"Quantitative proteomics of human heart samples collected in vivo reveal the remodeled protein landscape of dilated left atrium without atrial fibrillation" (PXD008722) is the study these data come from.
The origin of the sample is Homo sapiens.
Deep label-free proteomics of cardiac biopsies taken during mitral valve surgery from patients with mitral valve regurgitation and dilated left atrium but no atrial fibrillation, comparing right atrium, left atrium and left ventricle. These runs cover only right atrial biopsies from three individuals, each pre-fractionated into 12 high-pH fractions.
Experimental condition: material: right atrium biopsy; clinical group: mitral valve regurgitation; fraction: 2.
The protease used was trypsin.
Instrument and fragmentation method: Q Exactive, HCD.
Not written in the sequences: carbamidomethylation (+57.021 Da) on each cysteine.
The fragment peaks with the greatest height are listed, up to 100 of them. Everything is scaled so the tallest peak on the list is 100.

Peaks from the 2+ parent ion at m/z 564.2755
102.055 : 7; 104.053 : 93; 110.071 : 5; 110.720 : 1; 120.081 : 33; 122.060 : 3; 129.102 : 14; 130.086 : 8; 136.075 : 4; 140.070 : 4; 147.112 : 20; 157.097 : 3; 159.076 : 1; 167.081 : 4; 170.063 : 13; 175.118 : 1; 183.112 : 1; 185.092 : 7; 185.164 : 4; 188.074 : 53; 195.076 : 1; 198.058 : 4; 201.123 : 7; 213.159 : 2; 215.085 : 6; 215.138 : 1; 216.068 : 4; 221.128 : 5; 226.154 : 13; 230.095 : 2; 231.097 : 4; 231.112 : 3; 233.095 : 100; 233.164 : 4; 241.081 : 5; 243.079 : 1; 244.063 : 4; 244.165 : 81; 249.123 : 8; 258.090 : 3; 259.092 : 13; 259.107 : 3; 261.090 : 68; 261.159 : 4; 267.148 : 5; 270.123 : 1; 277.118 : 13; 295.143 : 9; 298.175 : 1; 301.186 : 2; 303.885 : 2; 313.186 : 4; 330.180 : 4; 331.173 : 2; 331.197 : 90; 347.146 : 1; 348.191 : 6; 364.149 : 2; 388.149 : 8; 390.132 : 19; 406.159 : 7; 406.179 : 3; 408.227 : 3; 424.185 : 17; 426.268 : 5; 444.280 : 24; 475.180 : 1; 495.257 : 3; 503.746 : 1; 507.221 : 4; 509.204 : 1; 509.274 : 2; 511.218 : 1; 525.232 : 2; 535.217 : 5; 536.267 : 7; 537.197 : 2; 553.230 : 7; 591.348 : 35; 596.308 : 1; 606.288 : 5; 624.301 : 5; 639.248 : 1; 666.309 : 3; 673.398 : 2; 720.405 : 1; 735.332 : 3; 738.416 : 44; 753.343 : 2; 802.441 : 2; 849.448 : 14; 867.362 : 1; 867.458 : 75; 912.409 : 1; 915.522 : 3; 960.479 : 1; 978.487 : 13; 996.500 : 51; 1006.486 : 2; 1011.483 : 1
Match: MEEFFISPK (secure)
PTMs: none
Theoretical neutral mass: 1126.5369 Da
Mass error: -0.4 ppm
Explained intensity: 83%
Protein match: Cardiomyopathy-associated protein 5 (CMYA5, Q8N3K9)
Peak identities: 147.112 [y1], 244.165 [y2], 331.197 [y3], 444.280 [y4], 591.348 [y5], 738.416 [y6], 867.458 [y7], 996.500 [y8], 261.090 [b2], 390.132 [b3], 537.197 [b4], 129.102 [y1-H2O], 130.086 [y1-NH3], 226.154 [y2-H2O], 313.186 [y3-H2O], 426.268 [y4-H2O], 720.405 [y6-H2O], 849.448 [y7-H2O], 978.487 [y8-H2O], 243.079 [b2-H2O], 233.095 [a2], 509.204 [a4], 157.097 [int SP-CO], 167.081 [int SP-H2O], 183.112 [int IS-H2O], 185.092 [int SP], 201.123 [int IS], 231.097 [int EE-CO], 233.164 [int FI-CO], 241.081 [int EE-H2O], 249.123 [int EF-CO], 259.092 [int EE], 259.107 [int EF-H2O], 261.159 [int FI], 267.148 [int FF-CO], 277.118 [int EF], 295.143 [int FF], 298.175 [int ISP], 330.180 [int FIS-H2O], 348.191 [int FIS], 388.149 [int EEF-H2O], 406.159 [int EEF], 408.227 [int FFI], 424.185 [int EFF], 495.257 [int FFIS], 553.230 [int EEFF], 102.055 [immonium E], 104.053 [immonium M], 120.081 [immonium F]